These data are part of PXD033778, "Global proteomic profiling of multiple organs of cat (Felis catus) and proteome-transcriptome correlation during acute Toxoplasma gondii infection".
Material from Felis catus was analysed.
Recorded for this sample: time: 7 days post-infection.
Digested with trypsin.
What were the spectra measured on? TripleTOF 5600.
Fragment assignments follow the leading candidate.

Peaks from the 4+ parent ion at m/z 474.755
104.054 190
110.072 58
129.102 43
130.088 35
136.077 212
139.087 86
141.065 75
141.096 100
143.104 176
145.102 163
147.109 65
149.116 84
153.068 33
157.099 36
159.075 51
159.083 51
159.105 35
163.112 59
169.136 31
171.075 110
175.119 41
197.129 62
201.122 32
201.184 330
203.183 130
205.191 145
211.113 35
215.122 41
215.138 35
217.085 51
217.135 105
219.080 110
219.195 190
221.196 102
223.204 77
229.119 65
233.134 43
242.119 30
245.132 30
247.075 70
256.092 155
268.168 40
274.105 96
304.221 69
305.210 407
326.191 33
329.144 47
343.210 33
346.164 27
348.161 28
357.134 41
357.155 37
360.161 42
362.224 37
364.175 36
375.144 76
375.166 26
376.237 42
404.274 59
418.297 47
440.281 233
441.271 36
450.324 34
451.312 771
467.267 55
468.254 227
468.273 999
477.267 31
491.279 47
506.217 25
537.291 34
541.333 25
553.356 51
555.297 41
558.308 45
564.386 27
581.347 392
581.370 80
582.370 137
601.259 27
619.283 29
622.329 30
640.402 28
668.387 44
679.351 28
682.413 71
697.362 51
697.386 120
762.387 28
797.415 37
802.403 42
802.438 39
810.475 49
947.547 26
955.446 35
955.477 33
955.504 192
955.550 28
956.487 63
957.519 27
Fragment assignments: y1 = 451.312 | y2 = 582.370 | y3 = 697.386 | y4 = 810.475 | b1 = 468.273 | b2 = 581.370 | b3 = 682.413 | b6 = 955.504 | a1 = 440.281 | a2 = 553.356 | int. GTD-H2O = 256.092 | int. GTD = 274.105 | int. DML = 360.161 | M immonium = 104.054 | Y immonium = 136.077
Putative peptide: (+304.21)-YITGTDMLDMK(+304.21)
Certainty: confident, 99%
Monoisotopic mass: 1894.9994 Da
Explained intensity: 37%
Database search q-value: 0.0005